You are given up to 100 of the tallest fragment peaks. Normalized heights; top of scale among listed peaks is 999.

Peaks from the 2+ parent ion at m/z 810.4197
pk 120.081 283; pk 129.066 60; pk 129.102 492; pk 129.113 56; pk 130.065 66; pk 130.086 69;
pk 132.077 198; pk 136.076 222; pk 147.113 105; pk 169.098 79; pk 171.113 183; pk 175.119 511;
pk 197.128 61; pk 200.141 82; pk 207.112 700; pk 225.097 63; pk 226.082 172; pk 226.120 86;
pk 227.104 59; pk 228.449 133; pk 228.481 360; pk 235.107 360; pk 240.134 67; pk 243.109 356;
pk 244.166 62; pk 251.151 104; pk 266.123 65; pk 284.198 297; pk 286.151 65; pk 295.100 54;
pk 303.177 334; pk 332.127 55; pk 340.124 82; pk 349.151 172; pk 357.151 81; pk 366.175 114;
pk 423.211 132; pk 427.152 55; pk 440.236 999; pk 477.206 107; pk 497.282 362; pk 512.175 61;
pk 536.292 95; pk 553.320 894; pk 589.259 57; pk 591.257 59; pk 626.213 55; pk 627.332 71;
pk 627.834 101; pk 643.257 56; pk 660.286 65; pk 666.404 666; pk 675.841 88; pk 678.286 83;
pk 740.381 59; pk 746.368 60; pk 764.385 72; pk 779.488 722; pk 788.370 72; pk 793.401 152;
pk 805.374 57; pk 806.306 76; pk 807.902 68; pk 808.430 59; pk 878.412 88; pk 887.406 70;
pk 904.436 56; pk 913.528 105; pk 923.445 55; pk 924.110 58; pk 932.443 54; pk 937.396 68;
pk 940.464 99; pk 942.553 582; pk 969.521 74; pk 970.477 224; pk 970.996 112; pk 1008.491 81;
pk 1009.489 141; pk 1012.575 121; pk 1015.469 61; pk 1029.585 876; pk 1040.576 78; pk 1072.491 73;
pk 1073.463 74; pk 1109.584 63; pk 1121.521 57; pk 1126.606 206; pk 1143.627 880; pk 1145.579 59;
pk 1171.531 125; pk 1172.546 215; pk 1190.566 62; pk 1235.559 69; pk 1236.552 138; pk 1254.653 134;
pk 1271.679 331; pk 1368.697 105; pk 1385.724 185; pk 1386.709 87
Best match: SFNQNSYLIIHQR, probability 0.99
Calculated monoisotopic mass: 1618.8216 Da; Intensity explained: 60%; Backbone bonds with an ion: 11 of 12; Protein: Zinc finger protein 852 (ZNF852, Q6ZMS4); Position in protein: 419-431; Observed mass: 1618.825 Da
Assignments:
- y1, 175.119
- y2, 303.177
- y3, 440.236
- y4, 553.320
- y5, 666.404
- y6, 779.488
- y7, 942.553
- y8, 1029.585
- y9, 1143.627
- y10, 1271.679
- y11, 1385.724
- b2, 235.107
- b3, 349.151
- b4, 477.206
- b5, 591.257
- b6, 678.286
- y2-NH3, 286.151
- y3-NH3, 423.211
- y4-NH3, 536.292
- y9-NH3, 1126.606
- y10-NH3, 1254.653
- y10-NH3++, 627.834
- y11-NH3, 1368.697
- b3-NH3, 332.127
- a2, 207.112
- internal-NQ, 243.109
- internal-IH, 251.151
- internal-HQ, 266.123
- internal-NQN, 357.151
- F immonium, 120.081
- R immonium, 129.113
- Y immonium, 136.076

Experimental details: The biological material was derived from Homo sapiens. The protein sample was treated with trypsin for digestion. Instrument: Orbitrap Exploris 480, HCD.